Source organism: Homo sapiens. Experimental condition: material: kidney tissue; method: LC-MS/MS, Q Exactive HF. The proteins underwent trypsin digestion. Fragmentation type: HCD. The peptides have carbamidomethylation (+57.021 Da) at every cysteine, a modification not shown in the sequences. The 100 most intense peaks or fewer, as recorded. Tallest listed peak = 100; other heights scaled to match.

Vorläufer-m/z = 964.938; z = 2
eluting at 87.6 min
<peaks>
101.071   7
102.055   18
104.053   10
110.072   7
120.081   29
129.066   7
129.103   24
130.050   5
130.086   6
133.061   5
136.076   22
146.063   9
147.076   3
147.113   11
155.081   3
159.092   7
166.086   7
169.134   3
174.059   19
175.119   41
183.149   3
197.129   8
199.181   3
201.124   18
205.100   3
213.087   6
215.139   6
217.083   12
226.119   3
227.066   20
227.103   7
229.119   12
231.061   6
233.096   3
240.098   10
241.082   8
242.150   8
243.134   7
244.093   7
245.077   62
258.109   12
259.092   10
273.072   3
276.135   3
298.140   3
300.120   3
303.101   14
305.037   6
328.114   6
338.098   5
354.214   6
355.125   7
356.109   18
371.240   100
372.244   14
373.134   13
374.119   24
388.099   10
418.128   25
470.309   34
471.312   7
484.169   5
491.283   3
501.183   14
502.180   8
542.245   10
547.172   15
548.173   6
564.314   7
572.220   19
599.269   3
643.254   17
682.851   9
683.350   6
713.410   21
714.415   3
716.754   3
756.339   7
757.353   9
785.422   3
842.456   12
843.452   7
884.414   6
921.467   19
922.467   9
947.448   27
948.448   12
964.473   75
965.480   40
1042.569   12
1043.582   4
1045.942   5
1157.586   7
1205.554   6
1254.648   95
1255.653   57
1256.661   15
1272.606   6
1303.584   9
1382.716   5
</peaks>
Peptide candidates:
  [+42.0106]-MEDEQPDSLEGWVPVR (prob. 99%)
Calculated mass: 1927.8622 Da; Explained intensity: 48%; Bond coverage: 12 of 15; Protein match: WASP homolog-associated protein with actin, membranes and microtubules (WHAMM, Q8TF30); Protein positions: 1-16; Taxon: Homo sapiens
Peak labels: y1 (175.119); y3 (371.240); y4 (470.309); y6 (713.410); y7 (842.456); y9 (1042.569); y10 (1157.586); y11 (1254.648); y12 (1382.716); b1 (174.059); b2 (303.101); b3 (418.128); b4 (547.172); y3-NH3 (354.214); y12-H2O²⁺ (682.851); a1 (146.063); int. PDS (300.120); int. DEQ-H2O (355.125); int. EDE-H2O (356.109); int. DEQ (373.134); int. EDE (374.119); int. EDEQ (502.180); int. PDSLE (542.245); int. PDSLEG (599.269); Q immonium (101.071); E immonium (102.055); M immonium (104.053); W immonium (159.092); y3 isotope (372.244); y4 isotope (471.312); b4 isotope (548.173); y12-H2O²⁺ isotope (683.350); y6 isotope (714.415); y7 isotope (843.452); y11 isotope (1255.653); y11 2nd isotope (1256.661)